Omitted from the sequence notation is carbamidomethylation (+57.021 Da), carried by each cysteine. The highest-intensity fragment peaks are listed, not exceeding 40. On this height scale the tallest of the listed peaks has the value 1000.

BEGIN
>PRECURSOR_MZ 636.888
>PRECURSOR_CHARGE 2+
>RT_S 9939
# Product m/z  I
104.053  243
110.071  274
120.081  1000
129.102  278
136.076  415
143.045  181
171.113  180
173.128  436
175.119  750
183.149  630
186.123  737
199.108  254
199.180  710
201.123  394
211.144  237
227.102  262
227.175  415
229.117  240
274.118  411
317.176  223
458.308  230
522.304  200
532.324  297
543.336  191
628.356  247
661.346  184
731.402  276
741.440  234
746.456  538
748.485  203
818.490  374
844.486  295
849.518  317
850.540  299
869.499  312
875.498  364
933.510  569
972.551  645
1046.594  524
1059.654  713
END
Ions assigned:
mz,ion
175.119,y1
818.490,y7
933.510,y8
1046.594,y9
227.175,b2
199.180,a2
120.081,imm F
Top hit: ILLDAVNIFVR (confidence 90%)
Elemental formula: C60H101N15O15
Calculated mass: 1271.7602 Da
Intensity explained: 28%
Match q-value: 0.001
Protein's organism: Schistosoma mansoni
Observed mass: 1271.761 Da

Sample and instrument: This one is from Schistosoma mansoni. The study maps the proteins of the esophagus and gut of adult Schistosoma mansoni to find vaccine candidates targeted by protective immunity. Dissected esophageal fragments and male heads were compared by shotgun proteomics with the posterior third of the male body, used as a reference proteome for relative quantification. Sample conditions: material: male head; time: adult, 45 days after mouse infection; sex: male. Digest: trypsin.